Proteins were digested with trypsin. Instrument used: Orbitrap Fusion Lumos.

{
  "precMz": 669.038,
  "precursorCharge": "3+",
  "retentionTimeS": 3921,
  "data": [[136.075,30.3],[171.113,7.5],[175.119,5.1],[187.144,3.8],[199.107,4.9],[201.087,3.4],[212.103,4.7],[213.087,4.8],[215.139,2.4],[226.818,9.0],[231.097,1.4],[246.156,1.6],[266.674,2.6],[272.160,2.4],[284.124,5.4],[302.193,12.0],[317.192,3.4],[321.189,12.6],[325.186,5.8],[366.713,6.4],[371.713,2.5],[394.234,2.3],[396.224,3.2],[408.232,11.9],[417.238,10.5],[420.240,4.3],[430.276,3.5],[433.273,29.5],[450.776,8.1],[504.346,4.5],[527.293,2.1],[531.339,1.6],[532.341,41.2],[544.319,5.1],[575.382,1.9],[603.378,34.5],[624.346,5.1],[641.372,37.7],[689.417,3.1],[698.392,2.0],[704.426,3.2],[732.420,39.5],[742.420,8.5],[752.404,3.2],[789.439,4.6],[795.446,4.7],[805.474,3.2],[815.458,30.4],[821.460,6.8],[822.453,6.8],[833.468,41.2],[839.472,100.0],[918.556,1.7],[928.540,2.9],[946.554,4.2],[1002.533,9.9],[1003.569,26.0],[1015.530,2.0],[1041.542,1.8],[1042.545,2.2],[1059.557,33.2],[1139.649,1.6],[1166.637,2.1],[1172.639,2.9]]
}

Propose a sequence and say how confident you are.
[TMTpro]-QVAETIGYPTPNLAAR
ID confidence: secure

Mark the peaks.
839.472 -> y8; 532.341 -> b2; 833.468 -> b5; 732.420 -> b4; 641.372 -> y6; 603.378 -> b3; 1059.557 -> y10; 815.458 -> b5-H2O; 136.075 -> Y immonium; 433.273 -> b1; 1003.569 -> b7; 321.189 -> y6++; 1002.533 -> y9; 742.420 -> y7; 171.113 -> internal VA; 821.460 -> y8-H2O; 822.453 -> y8-NH3; 325.186 -> internal PNL; 544.319 -> y5; 624.346 -> y6-NH3; 175.119 -> y1; 199.107 -> internal PT; 213.087 -> internal ET-H2O; 212.103 -> internal PN; 504.346 -> a2; 420.240 -> y8++; 946.554 -> b6; 187.144 -> internal TI-CO; 430.276 -> y4; 201.087 -> internal AE; 317.192 -> y3; 704.426 -> a4; 396.224 -> internal PNLA; 805.474 -> a5; 928.540 -> b6-H2O; 1172.639 -> y11; 371.713 -> y7++; 215.139 -> internal TI; 272.160 -> internal TIG; 1042.545 -> y10-H2O isotope; 1166.637 -> b8; 527.293 -> y5-NH3; 575.382 -> a3; 1041.542 -> y10-H2O; 918.556 -> a6; 246.156 -> y2; 231.097 -> internal ET

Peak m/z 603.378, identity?
Assignment for m/z 603.378: b3, i.e. the first 3 residues (QVA), charge 1+.

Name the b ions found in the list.
b1, b2, b3, b4, b5, b6, b7 and b8.

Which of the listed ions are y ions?
y1, y2, y3, y4, y5, y6, y7, y8, y9, y10 and y11.

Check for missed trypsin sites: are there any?
Missed cleavages: none.